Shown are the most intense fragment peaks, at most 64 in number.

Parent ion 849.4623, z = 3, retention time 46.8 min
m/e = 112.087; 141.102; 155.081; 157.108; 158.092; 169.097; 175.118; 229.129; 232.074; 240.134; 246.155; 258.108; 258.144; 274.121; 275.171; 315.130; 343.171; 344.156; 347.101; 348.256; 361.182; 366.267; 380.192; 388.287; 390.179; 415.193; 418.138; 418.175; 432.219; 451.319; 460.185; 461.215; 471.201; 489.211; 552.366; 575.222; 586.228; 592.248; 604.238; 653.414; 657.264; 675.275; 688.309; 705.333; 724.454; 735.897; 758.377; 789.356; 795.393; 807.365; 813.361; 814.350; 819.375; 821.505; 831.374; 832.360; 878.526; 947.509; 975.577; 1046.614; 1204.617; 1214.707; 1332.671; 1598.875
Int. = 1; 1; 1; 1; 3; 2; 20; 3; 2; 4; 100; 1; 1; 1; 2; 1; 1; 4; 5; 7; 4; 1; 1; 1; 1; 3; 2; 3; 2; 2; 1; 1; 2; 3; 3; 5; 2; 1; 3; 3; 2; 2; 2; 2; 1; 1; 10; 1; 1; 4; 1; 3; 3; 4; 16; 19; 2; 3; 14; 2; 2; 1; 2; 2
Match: DAQAEK[TMTpro]QEQPAAPGPATTK[TMTpro] (confidence 0.90)
Modified residues: a TMTpro tag on K6 and a TMTpro tag on K19
Calculated monoisotopic mass: 2545.3633 Da
Error: +0.7 ppm
Matched intensity: 13%
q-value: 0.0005
Order not fixed by the main ion series: D1-Q3, A4-K6, Q7-E8, P10-A11
Peak assignments: 975.577 (y7+), 821.505 (y5+), 653.414 (y3+), 947.509 (b6+), 552.366 (y2+), 1332.671 (b9+), 878.526 (y6+), 451.319 (y1+), 1204.617 (b8+), 1046.614 (y8+), 315.130 (b3+), 724.454 (y4+), 1214.707 (y10+)

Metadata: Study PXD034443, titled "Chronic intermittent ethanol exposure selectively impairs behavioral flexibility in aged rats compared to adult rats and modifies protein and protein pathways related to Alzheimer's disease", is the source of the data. Species of origin: Rattus norvegicus. Conditions of this sample: material: hippocampus; time: aged (70 weeks old at start); extract: phosphopeptide enrichment; tmt mix: ethanol gavage and water gavage rats; fraction: 5. Proteolytic enzyme: trypsin. The measurements were made on Q Exactive HF.